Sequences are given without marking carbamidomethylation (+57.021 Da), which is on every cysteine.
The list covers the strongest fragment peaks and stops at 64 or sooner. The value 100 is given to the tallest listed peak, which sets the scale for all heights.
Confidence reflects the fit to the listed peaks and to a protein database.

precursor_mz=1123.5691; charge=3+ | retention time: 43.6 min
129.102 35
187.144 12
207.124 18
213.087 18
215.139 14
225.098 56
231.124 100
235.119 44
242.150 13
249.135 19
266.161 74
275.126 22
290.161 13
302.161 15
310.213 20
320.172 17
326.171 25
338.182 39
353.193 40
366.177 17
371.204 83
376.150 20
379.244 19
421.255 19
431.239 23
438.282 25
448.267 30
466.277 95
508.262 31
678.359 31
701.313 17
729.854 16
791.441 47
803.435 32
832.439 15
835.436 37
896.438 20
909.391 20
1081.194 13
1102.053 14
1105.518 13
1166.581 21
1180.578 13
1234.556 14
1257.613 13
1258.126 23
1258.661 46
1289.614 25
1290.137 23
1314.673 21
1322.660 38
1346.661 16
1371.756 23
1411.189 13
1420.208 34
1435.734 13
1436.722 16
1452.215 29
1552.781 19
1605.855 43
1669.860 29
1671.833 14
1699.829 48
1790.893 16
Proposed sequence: KHSLPDLPYDYGALEPHINAQIM[Oxidation]QLHHSK
Confidence: high, 90%
Modifications: oxidation on M23; Chemical formula: C151H230N42O44S; Theoretical neutral mass: 3367.6772 Da; Precursor error: +2.5 ppm; From protein: Superoxide dismutase [Mn], mitochondrial (SOD2, P04179); Position in protein: 25-53; Taxon: Homo sapiens
Identified fragments:
129.102 35 y1-H2O
187.144 12 ?
207.124 18 int. PH-CO
213.087 18 int. PD
215.139 14 ?
225.098 56 int. HS
231.124 100 ?
235.119 44 int. PH
242.150 13 int. QI
249.135 19 b2-NH3
266.161 74 b2
275.126 22 int. HH
290.161 13 ?
302.161 15 ?
310.213 20 ?
320.172 17 int. HSL-H2O
326.171 25 int. LPD
338.182 39 int. HSL
353.193 40 b3
366.177 17 ?
371.204 83 y3
376.150 20 int. PYD
379.244 19 ?
421.255 19 ?
431.239 23 ?
438.282 25 a4
448.267 30 b4-H2O
466.277 95 b4
508.262 31 y4
678.359 31 b6
701.313 17 int. PDLPYD
729.854 16 ?
791.441 47 b7
803.435 32 y14-CH4SO++
832.439 15 y7-CH4SO
835.436 37 y14++
896.438 20 y7
909.391 20 ?
1081.194 13 ?
1102.053 14 y19++
1105.518 13 ?
1166.581 21 b10
1180.578 13 b21++
1234.556 14 ?
1257.613 13 ?
1258.126 23 ?
1258.661 46 y11-CH4SO
1289.614 25 y22++
1290.137 23 ?
1314.673 21 ?
1322.660 38 y11
1346.661 16 ?
1371.756 23 y12-CH4SO
1411.189 13 ?
1420.208 34 y25-CH4SO++
1435.734 13 y12
1436.722 16 ?
1452.215 29 y25++
1552.781 19 b14-H2O
1605.855 43 y14-CH4SO
1669.860 29 y14
1671.833 14 a15
1699.829 48 b15
1790.893 16 ?

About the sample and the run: Sample species: Homo sapiens. Conditions of this sample: clinical group: histologically normal; time: fetal; material: testis; extract: basic reversed-phase peptide fractionation; method: basic reversed-phase fractionation, LTQ Orbitrap Elite; fraction: 22. Ions fragmented via HCD.